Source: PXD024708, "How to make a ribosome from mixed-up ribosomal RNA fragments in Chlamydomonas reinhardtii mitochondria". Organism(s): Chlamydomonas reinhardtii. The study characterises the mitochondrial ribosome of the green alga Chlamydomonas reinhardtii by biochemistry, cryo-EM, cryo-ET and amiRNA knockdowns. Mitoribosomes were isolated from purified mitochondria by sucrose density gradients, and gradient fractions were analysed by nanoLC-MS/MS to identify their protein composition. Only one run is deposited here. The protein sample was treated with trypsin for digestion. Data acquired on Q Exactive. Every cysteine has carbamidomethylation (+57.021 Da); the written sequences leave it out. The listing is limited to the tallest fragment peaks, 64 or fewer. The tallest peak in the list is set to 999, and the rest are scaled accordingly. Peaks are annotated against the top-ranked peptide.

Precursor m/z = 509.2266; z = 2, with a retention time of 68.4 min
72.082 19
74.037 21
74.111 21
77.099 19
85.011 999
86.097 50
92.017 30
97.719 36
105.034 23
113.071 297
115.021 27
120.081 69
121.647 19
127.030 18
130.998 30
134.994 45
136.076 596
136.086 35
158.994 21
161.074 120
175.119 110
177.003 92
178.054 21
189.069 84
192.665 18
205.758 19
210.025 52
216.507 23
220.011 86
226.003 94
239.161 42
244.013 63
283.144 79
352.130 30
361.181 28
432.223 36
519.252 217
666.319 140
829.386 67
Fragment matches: imm F (120.081), imm Y (136.076), a_2 (161.074), y_1 (175.119), b_2 (189.069), b_3 (352.130), y_3 (361.181), y_4 (432.223), y_5 (519.252), y_6 (666.319), y_7 (829.386)
Candidate: GMYFSAADR, 99%
PTMs: none
Monoisotopic mass: 1016.4386 Da
Share of listed intensity explained: 39%
Protein match: Malic enzyme (CHLRE_06g268750v5, A0A2K3DN65)
Location: 185-193
Measured neutral mass: 1016.439 Da
Order not fixed by the main ion series: G1-M2, A7-D8